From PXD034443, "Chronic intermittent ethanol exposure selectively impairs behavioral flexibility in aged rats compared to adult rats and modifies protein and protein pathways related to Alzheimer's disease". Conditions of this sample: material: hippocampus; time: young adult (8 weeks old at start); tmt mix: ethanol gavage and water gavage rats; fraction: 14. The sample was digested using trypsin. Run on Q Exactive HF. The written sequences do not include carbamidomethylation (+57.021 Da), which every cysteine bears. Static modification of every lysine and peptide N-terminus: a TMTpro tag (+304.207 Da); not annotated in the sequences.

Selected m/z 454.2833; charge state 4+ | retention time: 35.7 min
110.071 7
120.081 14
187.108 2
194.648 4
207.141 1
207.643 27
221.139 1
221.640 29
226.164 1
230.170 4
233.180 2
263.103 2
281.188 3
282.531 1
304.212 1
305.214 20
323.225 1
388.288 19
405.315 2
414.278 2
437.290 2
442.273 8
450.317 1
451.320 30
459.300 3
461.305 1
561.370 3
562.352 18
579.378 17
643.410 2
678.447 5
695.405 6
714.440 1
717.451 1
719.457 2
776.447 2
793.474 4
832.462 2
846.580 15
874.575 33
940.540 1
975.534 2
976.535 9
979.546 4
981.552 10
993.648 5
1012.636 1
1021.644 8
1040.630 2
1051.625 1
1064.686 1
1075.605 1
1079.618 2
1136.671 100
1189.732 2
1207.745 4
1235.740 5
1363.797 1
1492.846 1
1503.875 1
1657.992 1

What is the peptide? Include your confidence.
HKFDVQK (confidence 99%)

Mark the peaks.
| m/z | ion |
|---|---|
| 451.320 | y1 |
| 226.164 | y1 2+ |
| 579.378 | y2 |
| 678.447 | y3 |
| 793.474 | y4 |
| 940.540 | y5 |
| 442.273 | b1 |
| 221.640 | b1 2+ |
| 874.575 | b2 |
| 1021.644 | b3 |
| 1136.671 | b4 |
| 1235.740 | b5 |
| 1363.797 | b6 |
| 561.370 | y2-H2O |
| 562.352 | y2-NH3 |
| 776.447 | y4-NH3 |
| 414.278 | a1 |
| 846.580 | a2 |
| 993.648 | a3 |
| 1207.745 | a5 |
| 263.103 | int. FD |
| 695.405 | int. KFD |
| 110.071 | immonium H |
| 120.081 | immonium F |
| 305.214 | tag ion |

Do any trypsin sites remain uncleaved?
1; cleavage was missed after K2.

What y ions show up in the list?
y1, y2, y3, y4 and y5.

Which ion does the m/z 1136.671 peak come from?
m/z 1136.671 is assigned as b4, that is, the first 4 residues (HKFD), charge 1+.